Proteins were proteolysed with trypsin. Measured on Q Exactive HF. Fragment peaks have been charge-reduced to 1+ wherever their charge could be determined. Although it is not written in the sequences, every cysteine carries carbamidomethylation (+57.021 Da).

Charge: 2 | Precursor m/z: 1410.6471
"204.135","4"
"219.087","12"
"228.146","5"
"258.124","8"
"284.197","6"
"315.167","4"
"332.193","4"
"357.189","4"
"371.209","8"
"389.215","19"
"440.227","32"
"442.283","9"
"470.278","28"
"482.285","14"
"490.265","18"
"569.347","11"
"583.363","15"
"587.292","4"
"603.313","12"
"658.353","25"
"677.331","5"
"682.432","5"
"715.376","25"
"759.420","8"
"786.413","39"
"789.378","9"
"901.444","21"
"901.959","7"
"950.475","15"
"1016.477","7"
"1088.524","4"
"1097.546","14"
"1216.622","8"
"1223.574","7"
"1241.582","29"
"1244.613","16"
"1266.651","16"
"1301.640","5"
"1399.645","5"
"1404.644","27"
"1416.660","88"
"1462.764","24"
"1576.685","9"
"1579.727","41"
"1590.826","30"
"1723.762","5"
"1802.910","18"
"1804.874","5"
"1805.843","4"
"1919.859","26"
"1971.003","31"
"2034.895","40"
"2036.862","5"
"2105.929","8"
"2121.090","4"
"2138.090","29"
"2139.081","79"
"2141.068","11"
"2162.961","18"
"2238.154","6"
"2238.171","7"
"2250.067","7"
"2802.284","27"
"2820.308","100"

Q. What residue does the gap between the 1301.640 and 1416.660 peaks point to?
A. Gap: 115.020 | Match: aspartate (D) | Residue mass: 115.027

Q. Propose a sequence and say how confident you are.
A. RAPDFSIYFFGDYPQDDAGPATGQGK
Match confidence: near certain, 99%

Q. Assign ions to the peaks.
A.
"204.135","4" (y2)
"219.087","12" (unassigned)
"228.146","5" (b2)
"258.124","8" (unassigned)
"284.197","6" (unassigned)
"315.167","4" (y3-NH3)
"332.193","4" (y3)
"357.189","4" (unassigned)
"371.209","8" (unassigned)
"389.215","19" (y4)
"440.227","32" (b4)
"442.283","9" (unassigned)
"470.278","28" (unassigned)
"482.285","14" (unassigned)
"490.265","18" (y5)
"569.347","11" (unassigned)
"583.363","15" (unassigned)
"587.292","4" (b5)
"603.313","12" (unassigned)
"658.353","25" (y7)
"677.331","5" (unassigned)
"682.432","5" (unassigned)
"715.376","25" (y8)
"759.420","8" (unassigned)
"786.413","39" (y9)
"789.378","9" (unassigned)
"901.444","21" (y10)
"901.959","7" (unassigned)
"950.475","15" (b8)
"1016.477","7" (y11)
"1088.524","4" (unassigned)
"1097.546","14" (b9)
"1216.622","8" (a10)
"1223.574","7" (y13-H2O)
"1241.582","29" (y13)
"1244.613","16" (b10)
"1266.651","16" (unassigned)
"1301.640","5" (b11)
"1399.645","5" (b12-NH3)
"1404.644","27" (y14)
"1416.660","88" (b12)
"1462.764","24" (unassigned)
"1576.685","9" (y16)
"1579.727","41" (b13)
"1590.826","30" (unassigned)
"1723.762","5" (y17)
"1802.910","18" (unassigned)
"1804.874","5" (unassigned)
"1805.843","4" (unassigned)
"1919.859","26" (b16)
"1971.003","31" (unassigned)
"2034.895","40" (b17)
"2036.862","5" (unassigned)
"2105.929","8" (b18)
"2121.090","4" (unassigned)
"2138.090","29" (unassigned)
"2139.081","79" (unassigned)
"2141.068","11" (unassigned)
"2162.961","18" (b19)
"2238.154","6" (unassigned)
"2238.171","7" (unassigned)
"2250.067","7" (unassigned)
"2802.284","27" (unassigned)
"2820.308","100" (precursor)

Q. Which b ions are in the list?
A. b2, b4, b5, b8, b9, b10, b11, b12, b13, b16, b17, b18 and b19.